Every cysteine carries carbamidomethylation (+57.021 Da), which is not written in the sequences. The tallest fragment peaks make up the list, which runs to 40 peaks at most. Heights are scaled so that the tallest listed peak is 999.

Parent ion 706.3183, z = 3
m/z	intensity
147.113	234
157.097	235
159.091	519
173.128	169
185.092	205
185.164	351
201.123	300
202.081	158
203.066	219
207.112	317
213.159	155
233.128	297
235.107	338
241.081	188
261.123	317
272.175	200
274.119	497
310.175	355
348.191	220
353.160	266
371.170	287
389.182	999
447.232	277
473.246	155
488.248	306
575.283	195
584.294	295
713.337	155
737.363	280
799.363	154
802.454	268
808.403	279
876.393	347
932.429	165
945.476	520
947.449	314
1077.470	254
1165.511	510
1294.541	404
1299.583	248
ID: [Gln->pyro-Glu]-QEVPSWLESMAYEHHYK (99%)
Theoretical neutral mass: 2115.9360 Da
Explained intensity: 35%
Bonds covered: 10 of 16
Neutral mass: 2115.933 Da
Order not shown by the fragments: Q1-E2, V3-L7, S9-M10
What each peak is: Imm-W 159.091 | y9 1165.511 | y10 1294.541 | y2 310.175 | y6 876.393 | y7 947.449 | y4 584.294 | internal-PSW 371.170 | y3 447.232 | internal-PSW-H2O 353.160 | y1 147.113 | b2 241.081 | y5 713.337

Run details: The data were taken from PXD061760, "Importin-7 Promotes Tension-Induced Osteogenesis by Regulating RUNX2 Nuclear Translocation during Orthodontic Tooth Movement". The biological source of the sample is Rattus norvegicus. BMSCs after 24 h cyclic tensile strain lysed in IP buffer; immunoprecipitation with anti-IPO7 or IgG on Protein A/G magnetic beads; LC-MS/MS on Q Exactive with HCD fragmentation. Enzyme: trypsin. Spectra from Q Exactive. Where isotope peaks gave a fragment's charge, it was converted to its singly charged m/z.